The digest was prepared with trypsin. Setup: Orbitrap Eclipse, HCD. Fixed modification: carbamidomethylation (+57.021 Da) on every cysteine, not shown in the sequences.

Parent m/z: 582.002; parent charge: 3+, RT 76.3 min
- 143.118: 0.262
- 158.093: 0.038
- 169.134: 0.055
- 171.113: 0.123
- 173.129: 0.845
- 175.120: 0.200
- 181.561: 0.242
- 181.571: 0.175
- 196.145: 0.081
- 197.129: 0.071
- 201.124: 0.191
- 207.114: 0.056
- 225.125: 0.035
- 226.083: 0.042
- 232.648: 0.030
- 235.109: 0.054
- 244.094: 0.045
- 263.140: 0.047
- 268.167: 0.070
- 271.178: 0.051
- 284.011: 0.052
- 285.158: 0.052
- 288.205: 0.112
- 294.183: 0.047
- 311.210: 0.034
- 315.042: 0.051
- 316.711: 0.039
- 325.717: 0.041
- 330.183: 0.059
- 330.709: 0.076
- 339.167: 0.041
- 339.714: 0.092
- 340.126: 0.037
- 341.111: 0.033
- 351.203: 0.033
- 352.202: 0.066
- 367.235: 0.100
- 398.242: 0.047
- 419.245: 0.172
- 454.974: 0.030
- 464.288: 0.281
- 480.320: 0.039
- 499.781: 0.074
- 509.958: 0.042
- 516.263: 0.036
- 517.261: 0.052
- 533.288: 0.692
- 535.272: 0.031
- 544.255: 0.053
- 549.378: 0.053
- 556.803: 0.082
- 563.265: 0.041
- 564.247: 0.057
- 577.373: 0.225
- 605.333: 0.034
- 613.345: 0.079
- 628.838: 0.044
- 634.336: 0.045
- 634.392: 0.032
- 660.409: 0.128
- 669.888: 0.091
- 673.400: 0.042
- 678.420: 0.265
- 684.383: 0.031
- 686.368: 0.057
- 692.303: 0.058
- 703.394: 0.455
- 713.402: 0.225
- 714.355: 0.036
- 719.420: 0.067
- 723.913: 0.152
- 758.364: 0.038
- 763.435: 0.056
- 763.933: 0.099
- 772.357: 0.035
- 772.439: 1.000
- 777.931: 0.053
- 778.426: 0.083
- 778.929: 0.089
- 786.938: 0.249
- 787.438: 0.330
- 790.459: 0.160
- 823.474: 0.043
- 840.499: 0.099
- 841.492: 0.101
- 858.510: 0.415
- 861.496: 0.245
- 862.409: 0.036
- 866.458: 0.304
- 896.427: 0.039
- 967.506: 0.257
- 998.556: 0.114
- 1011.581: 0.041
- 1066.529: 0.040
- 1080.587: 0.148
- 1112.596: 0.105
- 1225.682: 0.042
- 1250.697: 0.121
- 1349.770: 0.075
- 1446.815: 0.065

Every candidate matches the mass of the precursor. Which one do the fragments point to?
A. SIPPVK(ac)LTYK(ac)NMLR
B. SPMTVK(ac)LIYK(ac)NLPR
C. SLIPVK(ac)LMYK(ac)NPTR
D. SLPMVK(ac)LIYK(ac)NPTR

Select A (SIPPVK(ac)LTYK(ac)NMLR). Count of matched b and y ions: 15 for A, 1 for B, 3 for C and 5 for D.

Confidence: 90%
Peak annotations:
175.120 → y1+
288.205 → y2+
419.245 → y3+
533.288 → y4+
703.394 → y5+
352.202 → y5++
866.458 → y6+
967.506 → y7+
1080.587 → y8+
1250.697 → y9+
1349.770 → y10+
1446.815 → y11+
723.913 → y11++
772.439 → y12++
201.124 → b2+
158.093 → y1-NH3+
271.178 → y2-NH3+
516.263 → y4-NH3+
686.368 → y5-NH3+
763.435 → y12-H2O++
763.933 → y12-NH3++
173.129 → a2+
169.134 → internal PV-CO
197.129 → internal PV
285.158 → internal K(ac)N
294.183 → internal PPV
367.235 → internal PVK(ac)
464.288 → internal PPVK(ac)
480.320 → internal PVK(ac)L
577.373 → internal PPVK(ac)L
678.420 → internal PPVK(ac)LT
143.118 → K(ac) immonium